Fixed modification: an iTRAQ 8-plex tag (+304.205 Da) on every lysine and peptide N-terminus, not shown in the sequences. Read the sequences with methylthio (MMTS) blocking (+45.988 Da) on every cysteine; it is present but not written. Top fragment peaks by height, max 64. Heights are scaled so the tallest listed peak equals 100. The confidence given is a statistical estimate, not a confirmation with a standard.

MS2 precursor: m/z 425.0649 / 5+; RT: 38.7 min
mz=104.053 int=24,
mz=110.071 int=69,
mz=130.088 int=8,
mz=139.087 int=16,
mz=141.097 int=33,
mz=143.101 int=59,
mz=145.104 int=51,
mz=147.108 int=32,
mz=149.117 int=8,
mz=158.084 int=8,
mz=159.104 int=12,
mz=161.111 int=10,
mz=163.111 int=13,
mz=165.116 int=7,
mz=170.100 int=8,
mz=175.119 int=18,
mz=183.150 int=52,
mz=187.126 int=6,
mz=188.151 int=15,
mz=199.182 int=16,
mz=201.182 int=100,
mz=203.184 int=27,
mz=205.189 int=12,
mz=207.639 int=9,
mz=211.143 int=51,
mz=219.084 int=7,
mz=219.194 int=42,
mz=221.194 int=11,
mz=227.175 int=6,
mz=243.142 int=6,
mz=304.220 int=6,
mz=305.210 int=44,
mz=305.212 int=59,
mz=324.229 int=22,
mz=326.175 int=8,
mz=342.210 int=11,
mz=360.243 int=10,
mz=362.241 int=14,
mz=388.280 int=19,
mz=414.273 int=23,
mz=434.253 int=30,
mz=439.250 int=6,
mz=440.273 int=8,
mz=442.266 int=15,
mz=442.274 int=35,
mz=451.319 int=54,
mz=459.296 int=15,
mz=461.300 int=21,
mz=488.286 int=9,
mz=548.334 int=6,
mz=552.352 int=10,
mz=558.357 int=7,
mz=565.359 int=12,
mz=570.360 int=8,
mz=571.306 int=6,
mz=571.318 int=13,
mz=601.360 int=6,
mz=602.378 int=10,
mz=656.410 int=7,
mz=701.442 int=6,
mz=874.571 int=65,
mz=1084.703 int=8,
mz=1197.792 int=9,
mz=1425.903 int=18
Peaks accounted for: 451.319 [y1 +K], 565.359 [y2 +N], 442.274 [b1 +H], 874.571 [b2 +K], 1084.703 [b4 +PL], 362.241 [b4³⁺], 1197.792 [b5 +L], 1425.903 [b7 +ID], 548.334 [y2-NH3], 414.273 [a1], 324.229 [internal PLL], 104.053 [imm. M], 110.071 [imm. H], 305.212 [cleaved tag]
ID: HKPLLIDMNK
Estimated confidence: almost certain
Calculated mass: 2120.2908 Da
Precursor mass error: -1.3 ppm
Protein match: Plectin (PLEC, Q15149)
Protein's organism: Homo sapiens
Neutral mass: 2120.288 Da
Residues the ladder does not order: P3-L4, I6-D7

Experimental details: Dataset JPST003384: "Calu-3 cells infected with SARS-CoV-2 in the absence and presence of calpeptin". This one is from Homo sapiens. Recorded for this sample: strain: Calu-3; material: cells. Proteolysis was carried out with trypsin. The data come from TripleTOF 5600.